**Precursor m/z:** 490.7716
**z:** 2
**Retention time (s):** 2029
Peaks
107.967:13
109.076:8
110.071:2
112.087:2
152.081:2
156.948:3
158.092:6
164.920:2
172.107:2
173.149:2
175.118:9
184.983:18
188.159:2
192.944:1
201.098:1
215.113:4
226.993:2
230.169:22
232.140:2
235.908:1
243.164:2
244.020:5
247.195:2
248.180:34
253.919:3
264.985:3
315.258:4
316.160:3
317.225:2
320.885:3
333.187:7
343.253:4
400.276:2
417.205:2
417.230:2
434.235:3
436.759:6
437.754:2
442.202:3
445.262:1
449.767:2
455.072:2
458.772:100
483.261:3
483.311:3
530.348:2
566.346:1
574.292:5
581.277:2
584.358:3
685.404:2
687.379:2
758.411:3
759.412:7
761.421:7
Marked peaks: 175.118 y(1) +R, 232.140 y(2) +G, 333.187 y(3) +T, 434.235 y(4) +T, 343.253 b(1) +[TMT6plex]-L, 400.276 b(2) +G, 158.092 y(1)-NH3, 215.113 y(2)-NH3, 316.160 y(3)-NH3, 417.205 y(4)-NH3, 574.292 y(6)-CH4SO, 483.311 b(3)-CH4SO, 584.358 b(4)-CH4SO, 685.404 b(5)-CH4SO, 315.258 a(1), 458.772 parent-CH4SO²⁺, 112.087 imm(R-NH3), 230.169 cleaved tag
Proposed sequence: [TMT6plex]-LGM[Oxidation]TTGR
Probability: 90%
Formula: C37[13C]4H74N11[15N]O13S | Theoretical neutral mass: 979.5324 Da | Error: -3.8 ppm

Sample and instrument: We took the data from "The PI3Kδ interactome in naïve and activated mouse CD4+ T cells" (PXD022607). The sample was obtained from Mus musculus. The sample: material: CD4+ T cell blasts; extract: streptavidin affinity purification; mixed: p110δ-AviTag vs control pull-down, unstimulated vs TCR-stimulated. Proteins were digested with trypsin. Instrument: Q Exactive Plus, HCD.